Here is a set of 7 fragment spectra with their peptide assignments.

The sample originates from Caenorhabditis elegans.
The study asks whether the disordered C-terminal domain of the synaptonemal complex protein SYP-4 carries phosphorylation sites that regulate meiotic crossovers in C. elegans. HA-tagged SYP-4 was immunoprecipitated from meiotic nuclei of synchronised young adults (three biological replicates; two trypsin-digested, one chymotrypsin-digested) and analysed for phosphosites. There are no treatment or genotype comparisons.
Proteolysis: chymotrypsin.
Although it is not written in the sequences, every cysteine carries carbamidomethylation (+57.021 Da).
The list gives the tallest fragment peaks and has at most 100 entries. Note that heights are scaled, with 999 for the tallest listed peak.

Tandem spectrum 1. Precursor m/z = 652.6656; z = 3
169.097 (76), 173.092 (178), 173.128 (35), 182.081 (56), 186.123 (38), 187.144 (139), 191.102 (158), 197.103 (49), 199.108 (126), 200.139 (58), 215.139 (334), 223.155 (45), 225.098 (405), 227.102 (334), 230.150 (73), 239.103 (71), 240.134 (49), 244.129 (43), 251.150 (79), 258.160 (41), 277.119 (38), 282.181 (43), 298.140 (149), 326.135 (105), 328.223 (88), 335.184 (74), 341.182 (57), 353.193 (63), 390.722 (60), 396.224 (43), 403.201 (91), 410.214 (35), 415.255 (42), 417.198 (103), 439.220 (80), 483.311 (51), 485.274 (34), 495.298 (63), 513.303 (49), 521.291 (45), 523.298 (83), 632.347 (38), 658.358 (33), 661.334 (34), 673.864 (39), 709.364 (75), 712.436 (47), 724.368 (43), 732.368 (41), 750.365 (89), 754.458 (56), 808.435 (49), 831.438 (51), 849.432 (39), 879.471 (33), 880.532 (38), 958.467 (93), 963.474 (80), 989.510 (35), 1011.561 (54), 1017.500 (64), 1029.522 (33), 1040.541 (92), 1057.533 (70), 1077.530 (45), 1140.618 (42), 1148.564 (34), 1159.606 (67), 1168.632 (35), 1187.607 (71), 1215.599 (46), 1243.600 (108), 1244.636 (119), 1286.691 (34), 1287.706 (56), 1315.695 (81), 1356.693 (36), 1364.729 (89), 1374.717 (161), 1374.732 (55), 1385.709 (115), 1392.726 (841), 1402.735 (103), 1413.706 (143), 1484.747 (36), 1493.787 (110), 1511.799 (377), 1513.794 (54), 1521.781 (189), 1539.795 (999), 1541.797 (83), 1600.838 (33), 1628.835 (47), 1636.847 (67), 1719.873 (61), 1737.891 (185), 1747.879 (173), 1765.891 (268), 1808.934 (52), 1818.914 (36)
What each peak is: 191.102 y2, 417.198 y4, 1077.530 y9, 1148.564 y10, 1818.914 y17, 225.098 b2, 353.193 b3, 410.214 b4, 523.298 b5, 709.364 b7, 808.435 b8, 879.471 b9, 632.347 b12++, 1392.726 b13, 1539.795 b14, 1636.847 b15, 1765.891 b16, 173.092 y2-H2O, 335.184 b3-H2O, 1374.717 b13-H2O, 1521.781 b14-H2O, 1747.879 b16-H2O, 197.103 a2, 1364.729 a13, 1511.799 a14, 1737.891 a16, 186.123 internal-KG, 199.108 internal-PE-CO, 227.102 internal-PE, 277.119 internal-EF, 298.140 internal-PEA
Call: HSKGLGEVAVREEFPEAT, probability 0.99
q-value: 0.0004

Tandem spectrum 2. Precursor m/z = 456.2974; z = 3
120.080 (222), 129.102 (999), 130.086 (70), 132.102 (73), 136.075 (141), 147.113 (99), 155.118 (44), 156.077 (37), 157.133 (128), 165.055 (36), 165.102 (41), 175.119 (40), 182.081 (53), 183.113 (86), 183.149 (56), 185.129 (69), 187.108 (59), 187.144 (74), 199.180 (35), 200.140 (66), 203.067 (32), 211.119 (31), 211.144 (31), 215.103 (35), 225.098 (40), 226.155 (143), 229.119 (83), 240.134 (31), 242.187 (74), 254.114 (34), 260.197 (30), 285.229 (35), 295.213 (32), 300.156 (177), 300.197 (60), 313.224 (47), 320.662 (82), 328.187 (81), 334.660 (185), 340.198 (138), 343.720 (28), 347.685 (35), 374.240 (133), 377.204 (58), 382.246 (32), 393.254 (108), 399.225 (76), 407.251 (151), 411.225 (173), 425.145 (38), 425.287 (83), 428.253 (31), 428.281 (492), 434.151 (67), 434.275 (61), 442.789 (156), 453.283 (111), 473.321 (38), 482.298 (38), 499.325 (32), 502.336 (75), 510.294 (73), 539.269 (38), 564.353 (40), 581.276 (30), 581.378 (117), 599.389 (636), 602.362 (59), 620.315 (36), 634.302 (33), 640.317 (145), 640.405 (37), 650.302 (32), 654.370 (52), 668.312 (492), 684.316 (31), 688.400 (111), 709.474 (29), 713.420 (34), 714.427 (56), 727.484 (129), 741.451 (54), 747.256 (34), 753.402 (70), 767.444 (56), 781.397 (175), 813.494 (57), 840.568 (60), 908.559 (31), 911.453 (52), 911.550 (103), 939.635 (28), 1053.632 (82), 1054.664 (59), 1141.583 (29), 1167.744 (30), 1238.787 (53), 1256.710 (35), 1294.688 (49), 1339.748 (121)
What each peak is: 147.113 y1, 260.197 y2, 374.240 y3, 502.336 y4, 599.389 y5, 300.197 y5++, 727.484 y6, 840.568 y7, 939.635 y8, 1054.664 y9, 1167.744 y10, 1238.787 y11, 200.140 b2, 313.224 b3, 428.253 b4, 640.405 b6, 129.102 y1-H2O, 130.086 y1-NH3, 242.187 y2-H2O, 183.113 b2-NH3, 295.213 b3-H2O, 411.225 b4-NH3, 510.294 b5-NH3, 285.229 a3, 300.156 internal-AID, 328.187 internal-IDV, 340.198 internal-PKN, 399.225 internal-AIDV, 453.283 internal-PKNI
Call: KAIDVLKPKNIK, probability 0.99
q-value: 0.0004

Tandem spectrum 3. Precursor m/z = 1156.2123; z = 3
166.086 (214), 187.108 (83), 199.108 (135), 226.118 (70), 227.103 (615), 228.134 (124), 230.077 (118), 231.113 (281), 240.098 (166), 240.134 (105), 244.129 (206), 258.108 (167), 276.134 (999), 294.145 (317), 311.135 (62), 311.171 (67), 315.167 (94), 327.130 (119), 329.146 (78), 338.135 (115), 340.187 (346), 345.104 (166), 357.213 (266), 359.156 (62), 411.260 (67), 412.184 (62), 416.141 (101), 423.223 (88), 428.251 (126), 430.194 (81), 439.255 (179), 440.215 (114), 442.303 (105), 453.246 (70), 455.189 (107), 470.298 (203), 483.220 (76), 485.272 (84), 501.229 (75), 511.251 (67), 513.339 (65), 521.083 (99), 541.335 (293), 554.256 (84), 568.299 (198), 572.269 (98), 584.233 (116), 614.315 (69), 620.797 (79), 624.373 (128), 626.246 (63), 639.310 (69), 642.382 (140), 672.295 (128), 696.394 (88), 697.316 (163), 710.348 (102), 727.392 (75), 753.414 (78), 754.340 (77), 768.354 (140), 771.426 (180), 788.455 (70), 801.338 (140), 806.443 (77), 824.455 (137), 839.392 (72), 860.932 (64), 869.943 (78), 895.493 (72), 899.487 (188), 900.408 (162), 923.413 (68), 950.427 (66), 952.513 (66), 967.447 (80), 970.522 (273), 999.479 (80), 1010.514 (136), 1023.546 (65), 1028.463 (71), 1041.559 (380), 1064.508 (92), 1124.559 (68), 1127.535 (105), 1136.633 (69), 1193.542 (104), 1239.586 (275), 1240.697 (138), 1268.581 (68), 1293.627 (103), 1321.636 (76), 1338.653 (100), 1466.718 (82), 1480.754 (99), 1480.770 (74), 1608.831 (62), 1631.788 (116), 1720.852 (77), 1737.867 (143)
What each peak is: 166.086 y1, 294.145 y2, 1064.508 y9, 1193.542 y10, 1631.788 y14, 244.129 b2, 357.213 b3, 470.298 b4, 541.335 b5, 642.382 b6, 771.426 b7, 899.487 b8, 970.522 b9, 1041.559 b10, 1321.636 b12, 276.134 y2-H2O, 226.118 b2-H2O, 227.103 b2-NH3, 340.187 b3-NH3, 624.373 b6-H2O, 753.414 b7-H2O, 952.513 b9-H2O, 1023.546 b10-H2O, 1136.633 b11-H2O, 1480.770 b14-H3PO4, 1608.831 b15-H3PO4, 1737.867 b16-H3PO4, 442.303 a4, 513.339 a5, 311.135 internal-EQA-H2O, 329.146 internal-EQA, 345.104 internal-DND, 359.156 internal-TEQ, 416.141 internal-ADND, 430.194 internal-ATEQ, 439.255 internal-PEIV, 485.272 internal-VEKQ, 568.299 internal-PEIVE, 696.394 internal-PEIVEK
Call: KDILATEQAALS[Phospho]QEQEPEIVEKQADNDVQF, probability 0.95
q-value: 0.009

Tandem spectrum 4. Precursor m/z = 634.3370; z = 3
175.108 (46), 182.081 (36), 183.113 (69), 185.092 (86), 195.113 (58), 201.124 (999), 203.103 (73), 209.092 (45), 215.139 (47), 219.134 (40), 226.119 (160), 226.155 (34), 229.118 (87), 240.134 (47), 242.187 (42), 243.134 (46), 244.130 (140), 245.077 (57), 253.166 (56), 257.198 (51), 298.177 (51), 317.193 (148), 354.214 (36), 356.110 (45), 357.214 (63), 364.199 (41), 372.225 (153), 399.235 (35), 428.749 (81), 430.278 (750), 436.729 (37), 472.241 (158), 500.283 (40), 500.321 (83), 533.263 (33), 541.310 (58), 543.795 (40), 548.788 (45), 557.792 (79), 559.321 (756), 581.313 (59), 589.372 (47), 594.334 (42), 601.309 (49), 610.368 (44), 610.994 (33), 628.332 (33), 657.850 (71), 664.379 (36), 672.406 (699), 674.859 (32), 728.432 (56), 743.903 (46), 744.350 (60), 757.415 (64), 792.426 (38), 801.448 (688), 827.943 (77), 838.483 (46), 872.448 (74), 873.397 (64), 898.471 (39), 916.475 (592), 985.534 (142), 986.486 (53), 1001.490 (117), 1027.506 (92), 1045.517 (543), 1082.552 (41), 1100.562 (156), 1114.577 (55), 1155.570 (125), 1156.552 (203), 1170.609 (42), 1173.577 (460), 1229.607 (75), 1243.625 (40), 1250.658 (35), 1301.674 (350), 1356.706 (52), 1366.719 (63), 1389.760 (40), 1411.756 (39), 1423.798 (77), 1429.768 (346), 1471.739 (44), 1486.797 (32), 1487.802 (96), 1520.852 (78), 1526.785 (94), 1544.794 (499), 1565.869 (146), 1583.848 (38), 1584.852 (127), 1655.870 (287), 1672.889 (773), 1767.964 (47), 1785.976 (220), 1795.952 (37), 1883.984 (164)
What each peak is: 317.193 y3, 430.278 y4, 559.321 y5, 672.406 y6, 801.448 y7, 916.475 y8, 1045.517 y9, 1173.577 y10, 1301.674 y11, 1429.768 y12, 1544.794 y13, 1672.889 y14, 1785.976 y15, 229.118 b2, 357.214 b3, 472.241 b4, 728.432 b6, 428.749 b7++, 985.534 b8, 1100.562 b9, 1229.607 b10, 1471.739 b12, 541.310 y5-H2O, 898.471 y8-H2O, 1027.506 y9-H2O, 1155.570 y10-H2O, 1156.552 y10-NH3, 1411.756 y12-H2O, 1526.785 y13-H2O, 1655.870 y14-NH3, 827.943 y14-H2O++, 1767.964 y15-H2O, 838.483 b7-H2O, 1082.552 b9-H2O, 201.124 a2, 628.332 prec-H2O+++, 215.139 internal-EL-CO, 242.187 internal-LK, 243.134 internal-EL, 244.130 internal-KD, 245.077 internal-ED, 257.198 internal-KK, 372.225 internal-KDK, 399.235 internal-EIR, 500.283 internal-DKKQ, 500.321 internal-KDKK
Call: DLKDKKQEDELEIRAA, probability 0.99
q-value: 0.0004

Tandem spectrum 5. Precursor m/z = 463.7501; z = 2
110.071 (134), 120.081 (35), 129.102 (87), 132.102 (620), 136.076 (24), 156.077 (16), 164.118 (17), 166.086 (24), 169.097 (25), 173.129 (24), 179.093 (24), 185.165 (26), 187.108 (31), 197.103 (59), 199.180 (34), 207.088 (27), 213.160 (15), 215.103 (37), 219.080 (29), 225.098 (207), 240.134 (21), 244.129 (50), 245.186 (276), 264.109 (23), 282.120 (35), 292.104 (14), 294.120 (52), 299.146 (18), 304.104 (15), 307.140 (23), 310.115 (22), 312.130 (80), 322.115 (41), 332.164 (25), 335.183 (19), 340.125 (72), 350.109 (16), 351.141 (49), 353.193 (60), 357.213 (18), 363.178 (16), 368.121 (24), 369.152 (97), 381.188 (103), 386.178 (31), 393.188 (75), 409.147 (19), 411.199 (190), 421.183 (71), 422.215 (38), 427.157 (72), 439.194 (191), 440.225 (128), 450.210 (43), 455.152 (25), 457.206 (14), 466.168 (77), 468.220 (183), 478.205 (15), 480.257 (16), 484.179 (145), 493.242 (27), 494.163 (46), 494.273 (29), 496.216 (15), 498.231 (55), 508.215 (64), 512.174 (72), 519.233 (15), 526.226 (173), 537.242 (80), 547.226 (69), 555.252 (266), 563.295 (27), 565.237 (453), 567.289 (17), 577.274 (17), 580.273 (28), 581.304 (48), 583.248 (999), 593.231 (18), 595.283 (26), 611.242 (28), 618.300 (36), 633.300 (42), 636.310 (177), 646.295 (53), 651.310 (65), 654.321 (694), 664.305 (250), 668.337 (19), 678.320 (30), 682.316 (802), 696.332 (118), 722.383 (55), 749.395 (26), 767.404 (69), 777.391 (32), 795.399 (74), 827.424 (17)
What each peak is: 132.102 y1, 245.186 y2, 827.424 y8, 215.103 b2, 439.194 b4, 526.226 b5, 583.248 b6, 682.316 b7, 795.399 b8, 421.183 b4-H2O, 508.215 b5-H2O, 565.237 b6-H2O, 664.305 b7-H2O, 777.391 b8-H2O, 187.108 a2, 411.199 a4, 498.231 a5, 555.252 a6, 654.321 a7, 767.404 a8, 185.165 internal-VL-CO, 197.103 internal-SH-CO, 207.088 internal-SH-H2O, 213.160 internal-VL, 225.098 internal-SH, 244.129 internal-SGV, 264.109 internal-HSG-H2O, 282.120 internal-HSG, 294.120 internal-SHS-H2O, 312.130 internal-SHS, 322.115 internal-DSH-H2O, 340.125 internal-DSH, 357.213 internal-SGVL, 369.152 internal-SHSG, 381.188 internal-HSGV, 427.157 internal-DSHS, 110.071 imm(H)
Call: VDSHSGVLL, probability 0.90; alternatively VSHSGVDLL, probability 0.10
The fragments do not clearly separate these candidates.
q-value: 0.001

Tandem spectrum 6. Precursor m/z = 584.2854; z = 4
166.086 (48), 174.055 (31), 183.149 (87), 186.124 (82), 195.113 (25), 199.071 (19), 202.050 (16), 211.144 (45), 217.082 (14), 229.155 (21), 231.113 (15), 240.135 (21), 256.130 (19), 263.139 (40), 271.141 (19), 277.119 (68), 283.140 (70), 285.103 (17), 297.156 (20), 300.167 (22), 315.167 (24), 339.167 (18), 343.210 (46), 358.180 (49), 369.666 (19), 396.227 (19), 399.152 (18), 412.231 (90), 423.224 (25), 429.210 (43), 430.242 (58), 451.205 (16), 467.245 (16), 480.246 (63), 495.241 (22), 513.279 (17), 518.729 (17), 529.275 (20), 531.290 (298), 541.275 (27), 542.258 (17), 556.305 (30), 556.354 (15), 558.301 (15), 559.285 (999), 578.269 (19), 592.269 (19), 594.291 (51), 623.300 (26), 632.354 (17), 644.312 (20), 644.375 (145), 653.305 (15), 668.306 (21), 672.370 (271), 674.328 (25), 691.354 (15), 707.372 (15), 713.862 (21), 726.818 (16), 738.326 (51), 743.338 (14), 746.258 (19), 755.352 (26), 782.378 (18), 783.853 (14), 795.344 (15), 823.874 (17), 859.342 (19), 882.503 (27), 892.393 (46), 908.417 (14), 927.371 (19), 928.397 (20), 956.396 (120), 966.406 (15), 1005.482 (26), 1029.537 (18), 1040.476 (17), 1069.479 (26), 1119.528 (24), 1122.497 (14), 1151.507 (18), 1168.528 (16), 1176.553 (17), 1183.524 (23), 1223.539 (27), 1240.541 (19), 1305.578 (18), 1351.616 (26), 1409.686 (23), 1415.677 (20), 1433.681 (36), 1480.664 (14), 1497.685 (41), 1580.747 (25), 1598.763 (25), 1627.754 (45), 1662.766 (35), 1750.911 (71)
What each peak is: 166.086 y1, 423.224 y3, 480.246 y4, 594.291 y5, 707.372 y6, 1040.476 y8, 1168.528 y9, 1305.578 y10, 653.305 y10++, 726.818 y11++, 1662.766 y13, 343.210 b3, 430.242 b4, 559.285 b5, 672.370 b6, 882.503 b8, 1029.537 b9, 1409.686 b12, 1627.754 b13, 277.119 y2-H2O, 908.417 y7-NH3, 1151.507 y9-NH3, 1598.763 y13-CH4SO, 412.231 b4-H2O, 541.275 b5-H2O, 542.258 b5-NH3, 271.141 b5-H2O++, 531.290 a5, 644.375 a6, 183.149 internal-LP-CO, 186.124 internal-GK, 199.071 internal-SE-H2O, 211.144 internal-LP, 217.082 internal-SE, 285.103 internal-M[Oxidation]H, 297.156 internal-GKE-H2O, 300.167 internal-NGK, 315.167 internal-GKE, 358.180 internal-PIM[Oxidation], 429.210 internal-NGKE, 495.241 internal-PIM[Oxidation]H, 623.300 internal-PIM[Oxidation]HQ, 738.326 internal-PIM[Oxidation]HQD
Call: RSVSELPIM[Oxidation]HQDW[Dioxidation]LNGKEF, probability 0.90
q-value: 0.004

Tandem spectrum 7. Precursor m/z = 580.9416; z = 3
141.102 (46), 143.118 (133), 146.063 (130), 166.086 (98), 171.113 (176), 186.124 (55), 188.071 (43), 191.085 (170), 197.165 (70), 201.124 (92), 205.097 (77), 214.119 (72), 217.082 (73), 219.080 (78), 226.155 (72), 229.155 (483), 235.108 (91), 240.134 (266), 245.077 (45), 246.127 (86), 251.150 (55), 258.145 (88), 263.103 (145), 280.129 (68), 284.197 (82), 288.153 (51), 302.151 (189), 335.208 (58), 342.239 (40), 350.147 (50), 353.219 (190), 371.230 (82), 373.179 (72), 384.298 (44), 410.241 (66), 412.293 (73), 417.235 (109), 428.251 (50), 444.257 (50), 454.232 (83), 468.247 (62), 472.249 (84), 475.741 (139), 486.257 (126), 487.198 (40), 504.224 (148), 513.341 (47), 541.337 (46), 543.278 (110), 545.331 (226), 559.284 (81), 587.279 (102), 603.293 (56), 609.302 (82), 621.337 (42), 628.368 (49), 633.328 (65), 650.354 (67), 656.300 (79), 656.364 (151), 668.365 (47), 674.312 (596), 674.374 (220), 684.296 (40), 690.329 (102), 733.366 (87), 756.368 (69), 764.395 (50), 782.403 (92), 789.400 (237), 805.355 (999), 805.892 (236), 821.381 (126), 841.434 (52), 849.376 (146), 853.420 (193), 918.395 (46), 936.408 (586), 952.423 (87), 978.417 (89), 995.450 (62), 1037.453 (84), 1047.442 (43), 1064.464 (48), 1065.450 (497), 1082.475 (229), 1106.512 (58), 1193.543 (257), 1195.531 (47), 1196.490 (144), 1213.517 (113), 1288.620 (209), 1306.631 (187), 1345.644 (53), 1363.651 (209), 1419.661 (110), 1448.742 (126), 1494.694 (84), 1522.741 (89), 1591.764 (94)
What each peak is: 417.235 y4, 545.331 y5, 674.374 y6, 789.400 y7, 1522.741 y13, 219.080 b2, 504.224 b4, 603.293 b5, 302.151 b5++, 690.329 b6, 805.355 b7, 952.423 b8, 1196.490 b10, 1494.694 b13, 656.364 y6-H2O, 1591.764 y14-H2O, 487.198 b4-NH3, 1419.661 b12-H2O, 191.085 a2, 284.197 internal-IGL, 353.219 internal-EKI-H2O, 371.230 internal-EKI, 412.293 internal-KIGL, 428.251 internal-EKIG, 472.249 internal-SERV, 486.257 internal-DEKI
Call: MSERVSDFDEKIGLD, probability 0.99
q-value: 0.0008